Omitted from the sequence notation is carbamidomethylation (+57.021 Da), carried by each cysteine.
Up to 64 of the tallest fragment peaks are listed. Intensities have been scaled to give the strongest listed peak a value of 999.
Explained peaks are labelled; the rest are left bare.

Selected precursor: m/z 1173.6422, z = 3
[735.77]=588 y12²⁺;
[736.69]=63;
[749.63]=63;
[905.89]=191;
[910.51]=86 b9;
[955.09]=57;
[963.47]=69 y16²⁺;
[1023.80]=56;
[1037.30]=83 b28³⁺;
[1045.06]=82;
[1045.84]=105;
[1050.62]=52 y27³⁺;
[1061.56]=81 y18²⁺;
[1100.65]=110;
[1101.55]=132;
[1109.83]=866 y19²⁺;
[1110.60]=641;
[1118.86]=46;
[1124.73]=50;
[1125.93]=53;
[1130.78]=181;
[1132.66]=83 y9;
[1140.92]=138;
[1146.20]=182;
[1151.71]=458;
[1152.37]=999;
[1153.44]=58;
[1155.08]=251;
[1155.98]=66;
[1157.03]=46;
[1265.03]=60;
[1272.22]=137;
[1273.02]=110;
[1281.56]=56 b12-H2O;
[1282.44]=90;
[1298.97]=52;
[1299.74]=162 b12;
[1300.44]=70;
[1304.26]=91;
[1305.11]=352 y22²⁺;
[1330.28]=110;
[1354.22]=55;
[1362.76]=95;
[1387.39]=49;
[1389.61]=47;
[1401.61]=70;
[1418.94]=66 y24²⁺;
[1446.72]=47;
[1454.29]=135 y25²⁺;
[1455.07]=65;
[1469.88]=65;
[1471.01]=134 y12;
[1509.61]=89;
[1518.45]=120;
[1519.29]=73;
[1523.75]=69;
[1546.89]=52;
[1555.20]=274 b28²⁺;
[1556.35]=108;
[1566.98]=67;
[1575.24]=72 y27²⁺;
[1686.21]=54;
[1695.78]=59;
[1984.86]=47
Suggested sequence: GPTLLEALDM[+15.9949]LEPPVRPSDKPLRLPLQ[+0.9840]DVYK selected as M+1 (strong, 90%)
Calculated mass: 3516.8902 Da | Bond coverage: 10 of 30 | Observed mass: 3517.905 Da (M+1 peak)

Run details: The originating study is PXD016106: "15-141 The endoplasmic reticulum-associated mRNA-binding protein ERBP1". Sampled organism(s): Trypanosoma brucei. Recorded for this sample: material: bloodstream-form cells, affinity-purified protein complexes; extract: tandem affinity purification eluate. enzyme=trypsin. Setup: LTQ Orbitrap, CID. The fragment scans are low resolution (about ±0.5 m/z).